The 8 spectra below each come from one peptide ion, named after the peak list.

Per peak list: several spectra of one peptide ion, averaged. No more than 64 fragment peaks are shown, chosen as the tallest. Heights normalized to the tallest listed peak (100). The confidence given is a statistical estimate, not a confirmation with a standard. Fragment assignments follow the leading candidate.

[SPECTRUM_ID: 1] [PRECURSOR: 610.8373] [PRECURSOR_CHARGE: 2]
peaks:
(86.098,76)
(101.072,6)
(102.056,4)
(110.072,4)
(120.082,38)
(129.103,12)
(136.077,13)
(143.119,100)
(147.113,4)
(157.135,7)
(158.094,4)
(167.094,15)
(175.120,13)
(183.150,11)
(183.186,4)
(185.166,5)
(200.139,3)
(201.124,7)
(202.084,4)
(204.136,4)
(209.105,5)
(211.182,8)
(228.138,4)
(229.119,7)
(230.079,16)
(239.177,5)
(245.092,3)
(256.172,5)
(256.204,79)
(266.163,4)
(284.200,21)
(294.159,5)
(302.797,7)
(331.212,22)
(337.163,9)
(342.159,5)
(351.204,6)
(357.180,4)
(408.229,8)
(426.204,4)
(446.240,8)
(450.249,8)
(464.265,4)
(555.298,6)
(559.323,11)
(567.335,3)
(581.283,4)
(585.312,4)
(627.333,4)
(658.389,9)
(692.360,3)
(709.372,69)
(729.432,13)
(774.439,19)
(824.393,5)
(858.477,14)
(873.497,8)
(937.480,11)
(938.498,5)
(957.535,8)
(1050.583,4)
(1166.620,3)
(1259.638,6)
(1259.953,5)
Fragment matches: y1 = 147.113, y2 = 204.136, y3 = 351.204, y4 = 408.229, y5 = 555.298, y7 = 709.372, y8 = 824.393, y9 = 937.480, y10 = 1050.583, b2 = 284.200, y1-H2O = 129.103, y7-NH3 = 692.360, a1 = 143.119, a2 = 256.204, int LD-CO = 201.124, int LD = 229.119, L/I immonium = 86.098, F immonium = 120.082, y9 M+1 = 938.498
Top candidate: (cam)-LLLDPGFGFGK
P(correct): 99%
Source protein: Dihydropteroate synthase (folP, P0AC13) | Order not fixed by the main ion series: P5-G6

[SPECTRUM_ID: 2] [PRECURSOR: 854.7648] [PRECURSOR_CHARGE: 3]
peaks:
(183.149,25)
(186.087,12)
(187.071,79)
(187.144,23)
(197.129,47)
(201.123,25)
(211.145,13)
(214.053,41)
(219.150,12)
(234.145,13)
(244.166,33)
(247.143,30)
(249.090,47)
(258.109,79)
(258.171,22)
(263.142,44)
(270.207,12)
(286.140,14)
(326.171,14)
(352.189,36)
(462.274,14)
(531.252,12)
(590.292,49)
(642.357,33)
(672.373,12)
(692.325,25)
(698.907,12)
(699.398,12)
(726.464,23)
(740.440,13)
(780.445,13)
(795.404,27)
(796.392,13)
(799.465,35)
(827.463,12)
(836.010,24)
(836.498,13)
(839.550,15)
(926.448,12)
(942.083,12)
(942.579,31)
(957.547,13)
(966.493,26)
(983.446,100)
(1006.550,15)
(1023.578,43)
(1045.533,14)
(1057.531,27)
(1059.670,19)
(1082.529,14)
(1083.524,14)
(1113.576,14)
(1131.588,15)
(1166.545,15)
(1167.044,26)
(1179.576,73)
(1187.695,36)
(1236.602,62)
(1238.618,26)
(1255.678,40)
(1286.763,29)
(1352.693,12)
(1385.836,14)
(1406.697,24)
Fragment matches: y4 = 462.274, y7 = 795.404, y8 = 926.448, y9 = 983.446, y10 = 1082.529, y11 = 1179.576, y11++ = 590.292, y12 = 1236.602, y14 = 1406.697, b2 = 187.071, b3 = 286.140, b11 = 1057.531, y2-NH3 = 201.123, y10 M+1 = 1083.524
Top candidate: GEVSGSDNVLVVGLGPVGMMAMMLAK
P(correct): 90%
Source protein: Uncharacterized zinc-type alcohol dehydrogenase-like protein YphC (yphC, P77360) | Order not fixed by the main ion series: G1-E2, S4-V11, G13-L14, M20-M22, M23-K26

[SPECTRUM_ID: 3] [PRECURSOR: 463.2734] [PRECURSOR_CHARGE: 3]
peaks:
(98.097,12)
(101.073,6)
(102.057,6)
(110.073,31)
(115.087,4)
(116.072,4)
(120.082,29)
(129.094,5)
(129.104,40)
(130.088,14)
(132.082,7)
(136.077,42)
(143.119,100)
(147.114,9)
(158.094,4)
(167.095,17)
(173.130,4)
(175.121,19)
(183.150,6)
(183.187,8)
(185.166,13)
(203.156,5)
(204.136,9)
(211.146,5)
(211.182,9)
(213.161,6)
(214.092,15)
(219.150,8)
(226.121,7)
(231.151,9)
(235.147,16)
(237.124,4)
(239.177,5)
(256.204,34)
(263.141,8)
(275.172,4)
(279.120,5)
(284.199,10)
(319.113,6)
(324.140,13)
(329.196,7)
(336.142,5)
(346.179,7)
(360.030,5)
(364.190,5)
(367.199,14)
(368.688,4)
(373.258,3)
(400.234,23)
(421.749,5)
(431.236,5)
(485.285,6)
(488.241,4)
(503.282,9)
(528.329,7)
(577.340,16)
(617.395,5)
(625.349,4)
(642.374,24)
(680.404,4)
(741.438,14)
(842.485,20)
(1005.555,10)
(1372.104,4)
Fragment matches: y1 = 175.121, y3 = 400.234, y4 = 528.329, y5 = 642.374, y6 = 741.438, y7 = 842.485, y7++ = 421.749, y8 = 1005.555, y8++ = 503.282, b2 = 284.199, y1-NH3 = 158.094, y5-NH3 = 625.349, a1 = 143.119, a2 = 256.204, int LV-CO = 185.166, int LV = 213.161, int PQ = 226.121, int VY-CO = 235.147, int VY = 263.141, int VYT-H2O = 346.179, int VYT = 364.190, Q immonium = 101.073, Y immonium = 136.077
Top candidate: (cam)-ILVYTVNKPQR
P(correct): 99%
Source protein: Glycerophosphodiester phosphodiesterase, cytoplasmic (ugpQ, P10908) | Order not fixed by the main ion series: I1-L2, P9-Q10

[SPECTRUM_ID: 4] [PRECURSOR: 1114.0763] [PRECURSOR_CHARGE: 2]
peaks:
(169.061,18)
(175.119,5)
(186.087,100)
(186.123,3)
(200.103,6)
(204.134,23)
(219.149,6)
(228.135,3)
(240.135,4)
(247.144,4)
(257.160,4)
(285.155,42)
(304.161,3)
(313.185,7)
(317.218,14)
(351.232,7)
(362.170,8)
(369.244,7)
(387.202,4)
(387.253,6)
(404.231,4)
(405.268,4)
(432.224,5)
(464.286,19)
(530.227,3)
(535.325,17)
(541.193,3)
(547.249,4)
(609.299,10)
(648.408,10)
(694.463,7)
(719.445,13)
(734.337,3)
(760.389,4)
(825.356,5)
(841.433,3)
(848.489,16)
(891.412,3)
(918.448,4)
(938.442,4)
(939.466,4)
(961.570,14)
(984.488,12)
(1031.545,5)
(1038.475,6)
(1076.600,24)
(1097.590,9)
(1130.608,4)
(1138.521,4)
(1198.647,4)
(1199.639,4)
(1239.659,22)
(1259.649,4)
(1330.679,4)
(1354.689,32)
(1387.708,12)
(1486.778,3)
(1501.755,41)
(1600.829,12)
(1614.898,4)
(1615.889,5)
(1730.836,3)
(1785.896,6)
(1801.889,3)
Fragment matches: y1 = 175.119, y2 = 304.161, y6 = 734.337, y8 = 918.448, y9 = 1031.545, y10 = 1130.608, y11 = 1259.649, y12 = 1330.679, y13 = 1387.708, y14 = 1486.778, y16 = 1730.836, y17 = 1801.889, b2 = 200.103, b3 = 313.185
Top candidate: AQILADEVGAEVIALSDIDER
P(correct): 90%
Source protein: Glutamyl-tRNA reductase (hemA, P0A6X1) | Order not fixed by the main ion series: A1-Q2, D6-E7, A14-L15, S16-D19

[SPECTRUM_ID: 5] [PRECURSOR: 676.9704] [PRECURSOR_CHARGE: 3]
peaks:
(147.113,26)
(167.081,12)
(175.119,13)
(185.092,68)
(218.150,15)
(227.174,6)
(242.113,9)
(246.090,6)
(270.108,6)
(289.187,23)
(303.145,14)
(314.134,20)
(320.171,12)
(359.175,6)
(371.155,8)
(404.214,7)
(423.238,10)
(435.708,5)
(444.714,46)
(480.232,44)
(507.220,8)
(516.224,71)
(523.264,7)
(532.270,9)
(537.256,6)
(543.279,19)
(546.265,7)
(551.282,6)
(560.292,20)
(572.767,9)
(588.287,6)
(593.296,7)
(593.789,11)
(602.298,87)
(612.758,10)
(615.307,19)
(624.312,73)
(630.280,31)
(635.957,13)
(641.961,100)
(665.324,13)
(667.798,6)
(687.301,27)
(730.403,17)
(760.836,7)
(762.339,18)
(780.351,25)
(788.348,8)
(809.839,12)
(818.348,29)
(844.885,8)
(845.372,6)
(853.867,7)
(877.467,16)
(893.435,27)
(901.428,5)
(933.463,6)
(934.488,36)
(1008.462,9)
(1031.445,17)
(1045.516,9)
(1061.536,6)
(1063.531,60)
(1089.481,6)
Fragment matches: y1 = 147.113, y2 = 218.150, y3 = 289.187, y4 = 404.214, y5 = 551.282, y6 = 665.324, y7 = 780.351, y8 = 893.435, y9 = 1008.462, b2 = 320.171, b4 = 546.265, b6 = 762.339, b2-NH3 = 303.145
Top candidate: YRPETDM(cam)ADLDNFDAAK
P(correct): 98%
Source protein: Lysine--tRNA ligase, heat inducible (lysU, P0A8N5) | Order not fixed by the main ion series: Y1-R2, P3-E4, T5-D6, M7-A8

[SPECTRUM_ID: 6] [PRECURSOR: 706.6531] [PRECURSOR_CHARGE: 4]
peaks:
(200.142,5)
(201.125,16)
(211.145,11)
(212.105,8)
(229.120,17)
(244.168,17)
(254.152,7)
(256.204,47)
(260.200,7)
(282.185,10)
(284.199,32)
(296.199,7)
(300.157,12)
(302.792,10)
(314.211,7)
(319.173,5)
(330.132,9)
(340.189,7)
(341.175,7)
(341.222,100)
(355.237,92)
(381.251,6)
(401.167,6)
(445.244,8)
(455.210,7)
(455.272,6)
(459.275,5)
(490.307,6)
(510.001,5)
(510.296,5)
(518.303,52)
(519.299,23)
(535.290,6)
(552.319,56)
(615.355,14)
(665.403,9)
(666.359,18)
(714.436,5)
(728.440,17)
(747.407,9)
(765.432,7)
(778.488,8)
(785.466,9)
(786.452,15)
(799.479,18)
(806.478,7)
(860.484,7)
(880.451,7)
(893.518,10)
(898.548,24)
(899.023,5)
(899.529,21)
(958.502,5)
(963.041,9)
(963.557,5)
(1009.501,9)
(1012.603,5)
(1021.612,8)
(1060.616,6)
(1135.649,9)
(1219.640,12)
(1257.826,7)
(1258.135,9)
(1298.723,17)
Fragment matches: y2 = 244.168, y3 = 341.222, y4 = 455.272, y5 = 552.319, y6 = 665.403, y7 = 778.488, y8 = 893.518, y9 = 1021.612, y10 = 1135.649, y11 = 1298.723, y14++ = 806.478, y17++ = 963.041, b8 = 899.529, y5-NH3 = 535.290, int PIA = 282.185, int IAV = 284.199, int LSL-H2O = 296.199, int AVE = 300.157, int LSL = 314.211, int PIAV = 381.251, int IAYP = 445.244, int PIAVE = 510.296, int IYNK = 519.299, y17++ M+1 = 963.557
Top candidate: (cm)-LIAYPIAVEALSLIYNKDLLPNPPK
P(correct): 99%
Source protein: Maltose/maltodextrin-binding periplasmic protein (malE, P0AEX9) | Order not fixed by the main ion series: L1-V8, E9-L11, S12-I14, P24-K25

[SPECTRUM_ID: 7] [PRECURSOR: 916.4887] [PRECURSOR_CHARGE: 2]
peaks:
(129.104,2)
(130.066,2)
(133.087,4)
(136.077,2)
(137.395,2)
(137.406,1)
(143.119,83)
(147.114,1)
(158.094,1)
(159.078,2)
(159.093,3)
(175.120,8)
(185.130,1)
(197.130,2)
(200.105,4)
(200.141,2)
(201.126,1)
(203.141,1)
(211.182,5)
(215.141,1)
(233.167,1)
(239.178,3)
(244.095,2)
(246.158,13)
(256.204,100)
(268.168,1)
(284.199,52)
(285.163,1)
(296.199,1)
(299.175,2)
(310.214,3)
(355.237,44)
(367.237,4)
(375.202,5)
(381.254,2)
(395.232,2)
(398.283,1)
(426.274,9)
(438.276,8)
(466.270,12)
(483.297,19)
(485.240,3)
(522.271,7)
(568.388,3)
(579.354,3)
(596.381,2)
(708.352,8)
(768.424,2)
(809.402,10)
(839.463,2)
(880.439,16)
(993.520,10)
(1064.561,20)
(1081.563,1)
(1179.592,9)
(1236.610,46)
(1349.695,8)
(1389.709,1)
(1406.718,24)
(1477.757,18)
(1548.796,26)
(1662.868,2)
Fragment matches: y1 = 175.120, y2 = 246.158, y3 = 375.202, y4 = 522.271, y5 = 708.352, y6 = 809.402, y7 = 880.439, y8 = 993.520, y9 = 1064.561, y10 = 1179.592, y11 = 1236.610, y12 = 1349.695, y13 = 1406.718, y14 = 1477.757, y15 = 1548.796, b2 = 284.199, b3 = 355.237, b4 = 426.274, b5 = 483.297, b6 = 596.381, b9 = 839.463, y1-NH3 = 158.094, a1 = 143.119, a2 = 256.204, a4 = 398.283, a6 = 568.388, int LA = 185.130, int AAG = 200.105, int GDA = 244.095, int AGIG = 299.175, W immonium = 159.093
Top candidate: (cam)-LLAAGIGDALATWFEAR
P(correct): 99%
Source protein: Glycerol dehydrogenase (gldA, P0A9S5) | Order not fixed by the main ion series: L1-L2

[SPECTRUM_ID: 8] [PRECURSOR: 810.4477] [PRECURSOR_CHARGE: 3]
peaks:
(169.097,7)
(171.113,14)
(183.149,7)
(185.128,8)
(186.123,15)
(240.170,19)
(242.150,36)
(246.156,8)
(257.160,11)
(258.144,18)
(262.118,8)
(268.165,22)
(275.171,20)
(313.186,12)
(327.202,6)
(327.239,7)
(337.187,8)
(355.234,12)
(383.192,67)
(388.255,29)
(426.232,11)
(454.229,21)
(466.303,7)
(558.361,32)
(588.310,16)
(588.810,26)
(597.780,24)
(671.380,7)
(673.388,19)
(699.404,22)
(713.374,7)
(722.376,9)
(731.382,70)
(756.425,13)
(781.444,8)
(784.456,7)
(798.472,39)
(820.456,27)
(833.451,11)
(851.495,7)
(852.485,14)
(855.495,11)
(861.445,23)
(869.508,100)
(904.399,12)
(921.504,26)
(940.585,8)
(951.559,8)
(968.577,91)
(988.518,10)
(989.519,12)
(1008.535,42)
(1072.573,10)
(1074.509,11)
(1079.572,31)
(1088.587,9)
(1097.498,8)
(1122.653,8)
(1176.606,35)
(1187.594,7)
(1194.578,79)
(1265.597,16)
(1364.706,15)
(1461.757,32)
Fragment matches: y2 = 275.171, y3 = 388.255, y5 = 558.361, y6 = 673.388, y7 = 820.456, y8 = 921.504, y9 = 1008.535, y10 = 1079.572, y13 = 1364.706, y14 = 1461.757, y14++ = 731.382, b1 = 171.113, b2 = 242.150, b3 = 355.234, b6 = 699.404, b7 = 798.472, b8 = 869.508, b9 = 968.577, b11 = 1122.653, y2-H2O = 257.160, y2-NH3 = 258.144, y14-H2O++ = 722.376, b4-NH3 = 466.303, b7-NH3 = 781.444, b8-H2O = 851.495, b8-NH3 = 852.485, b9-NH3 = 951.559, a3 = 327.239, a9 = 940.585, int AL = 185.128, int AVP = 268.165, int PGID = 383.192, int PGIDA = 454.229
Top candidate: (cam)-IALKSEVAVPGIDASTFDGIIQK
P(correct): 99%
Source protein: Peroxiredoxin OsmC (osmC, P0C0L2) | Order not fixed by the main ion series: K4-E6, I12-D13, G19-I20, Q22-K23

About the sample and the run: The material is from Escherichia coli. Tandem mass spectra were obtained by HCD.